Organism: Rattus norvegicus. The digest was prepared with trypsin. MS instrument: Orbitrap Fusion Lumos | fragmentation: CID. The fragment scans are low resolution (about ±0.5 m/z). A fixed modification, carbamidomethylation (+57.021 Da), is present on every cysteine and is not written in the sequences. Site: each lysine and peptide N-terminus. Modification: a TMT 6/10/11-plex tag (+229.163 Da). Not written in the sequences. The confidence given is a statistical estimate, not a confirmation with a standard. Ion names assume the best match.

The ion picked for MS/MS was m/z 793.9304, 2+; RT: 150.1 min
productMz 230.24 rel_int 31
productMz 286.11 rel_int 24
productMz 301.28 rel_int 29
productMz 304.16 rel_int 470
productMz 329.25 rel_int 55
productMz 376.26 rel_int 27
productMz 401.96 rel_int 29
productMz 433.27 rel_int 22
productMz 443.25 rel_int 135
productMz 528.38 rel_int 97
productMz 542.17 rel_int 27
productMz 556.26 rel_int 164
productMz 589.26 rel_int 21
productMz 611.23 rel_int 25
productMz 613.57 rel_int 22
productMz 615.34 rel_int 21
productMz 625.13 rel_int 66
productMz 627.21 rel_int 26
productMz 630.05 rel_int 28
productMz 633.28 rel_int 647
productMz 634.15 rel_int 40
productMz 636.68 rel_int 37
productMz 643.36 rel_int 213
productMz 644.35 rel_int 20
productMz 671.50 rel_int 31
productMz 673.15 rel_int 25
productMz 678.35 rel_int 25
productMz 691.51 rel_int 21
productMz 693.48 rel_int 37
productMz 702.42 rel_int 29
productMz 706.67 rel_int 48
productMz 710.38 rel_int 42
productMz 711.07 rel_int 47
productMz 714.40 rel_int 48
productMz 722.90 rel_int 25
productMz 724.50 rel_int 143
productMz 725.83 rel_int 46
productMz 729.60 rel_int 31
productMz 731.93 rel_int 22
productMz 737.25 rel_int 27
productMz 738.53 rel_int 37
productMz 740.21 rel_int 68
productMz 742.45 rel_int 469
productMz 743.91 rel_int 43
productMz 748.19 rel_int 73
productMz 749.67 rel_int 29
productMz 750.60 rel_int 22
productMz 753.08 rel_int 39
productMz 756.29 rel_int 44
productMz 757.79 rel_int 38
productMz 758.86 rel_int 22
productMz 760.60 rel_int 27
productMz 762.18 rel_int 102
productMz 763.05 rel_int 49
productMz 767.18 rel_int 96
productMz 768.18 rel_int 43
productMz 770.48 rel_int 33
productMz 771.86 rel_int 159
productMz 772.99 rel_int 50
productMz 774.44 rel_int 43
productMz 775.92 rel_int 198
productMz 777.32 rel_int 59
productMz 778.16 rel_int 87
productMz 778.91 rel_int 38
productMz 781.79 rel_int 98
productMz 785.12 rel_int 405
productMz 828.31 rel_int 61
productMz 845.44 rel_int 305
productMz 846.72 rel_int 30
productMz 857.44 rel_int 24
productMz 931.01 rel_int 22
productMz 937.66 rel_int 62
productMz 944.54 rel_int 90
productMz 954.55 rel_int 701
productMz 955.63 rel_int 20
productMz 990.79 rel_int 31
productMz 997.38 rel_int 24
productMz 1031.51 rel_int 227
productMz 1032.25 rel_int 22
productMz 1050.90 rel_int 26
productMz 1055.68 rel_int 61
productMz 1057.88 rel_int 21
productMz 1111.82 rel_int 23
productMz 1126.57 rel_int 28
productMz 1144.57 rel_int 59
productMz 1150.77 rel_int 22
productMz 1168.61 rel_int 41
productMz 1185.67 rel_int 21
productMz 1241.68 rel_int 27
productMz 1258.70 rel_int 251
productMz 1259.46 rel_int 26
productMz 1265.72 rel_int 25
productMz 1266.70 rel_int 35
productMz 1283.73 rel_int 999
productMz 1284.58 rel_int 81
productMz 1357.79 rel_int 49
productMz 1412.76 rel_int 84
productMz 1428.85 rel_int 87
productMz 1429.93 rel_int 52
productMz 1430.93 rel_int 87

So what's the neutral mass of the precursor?
Result 1585.846 Da; calc: (m/z − 1.00728) × 2.

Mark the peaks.
- 304.16: y2
- 633.28: y5
- 845.44: y7
- 944.54: y8
- 1031.51: y9
- 1144.57: y10
- 1258.70: y11
- 329.25: b1
- 443.25: b2
- 556.26: b3
- 643.36: b4
- 742.45: b5
- 954.55: b7
- 1055.68: b8
- 1168.61: b9
- 1283.73: b10
- 1412.76: b11
- 286.11: y2-H2O
- 1126.57: y10-H2O
- 1241.68: y11-NH3
- 724.50: b5-H2O
- 1265.72: b10-H2O
- 1266.70: b10-NH3
- 301.28: a1
- 528.38: a3
- 714.40: a5
- 785.12: prec-H2O^2
- 634.15: y5+i
- 644.35: b4+i
- 955.63: b7+i
- 1284.58: b10+i

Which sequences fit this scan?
{"VNLSVPDTIDER": "confident, 99%"}

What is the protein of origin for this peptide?
Lymphocyte cytosolic protein 1 (Lcp1, A0A8I6G984), residues 259 to 270; it is shared, with other genes numbering 1.

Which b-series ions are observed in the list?
b1, b2, b3, b4, b5, b7, b8, b9, b10 and b11.

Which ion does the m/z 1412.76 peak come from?
The signal at m/z 1412.76 is annotated b11: the first 11 residues (VNLSVPDTIDE), charge 1+.